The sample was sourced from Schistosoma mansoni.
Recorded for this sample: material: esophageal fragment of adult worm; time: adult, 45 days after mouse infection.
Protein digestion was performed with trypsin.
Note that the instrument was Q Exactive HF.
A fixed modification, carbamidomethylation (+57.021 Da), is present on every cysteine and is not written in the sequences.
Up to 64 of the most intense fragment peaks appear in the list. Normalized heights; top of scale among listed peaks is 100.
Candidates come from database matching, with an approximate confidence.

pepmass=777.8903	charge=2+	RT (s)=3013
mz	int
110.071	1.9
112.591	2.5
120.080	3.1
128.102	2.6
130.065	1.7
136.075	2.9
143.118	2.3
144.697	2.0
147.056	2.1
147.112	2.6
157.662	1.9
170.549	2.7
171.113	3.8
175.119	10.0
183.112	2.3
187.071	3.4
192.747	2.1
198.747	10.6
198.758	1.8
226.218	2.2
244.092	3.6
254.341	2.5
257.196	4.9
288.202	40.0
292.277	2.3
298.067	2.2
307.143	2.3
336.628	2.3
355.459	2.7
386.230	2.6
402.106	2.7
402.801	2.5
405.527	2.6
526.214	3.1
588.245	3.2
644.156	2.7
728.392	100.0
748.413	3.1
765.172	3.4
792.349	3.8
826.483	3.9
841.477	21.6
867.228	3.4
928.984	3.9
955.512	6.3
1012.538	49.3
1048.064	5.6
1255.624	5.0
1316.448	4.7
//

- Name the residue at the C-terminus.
  R, that is, arginine.

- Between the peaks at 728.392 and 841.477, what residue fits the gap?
  A residue mass of 113.084, that of leucine or isoleucine (L/I), matches the observed gap of 113.085.

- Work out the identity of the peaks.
  175.119 y1; 288.202 y2; 728.392 y6; 841.477 y7; 955.512 y8; 1012.538 y9; 1255.624 y11; 171.113 b2; 526.214 b5-NH3; 143.118 a2; 187.071 internal-GE; 244.092 internal-EN

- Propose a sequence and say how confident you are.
  LGENEGNLPVEDLR
Confidence: 99%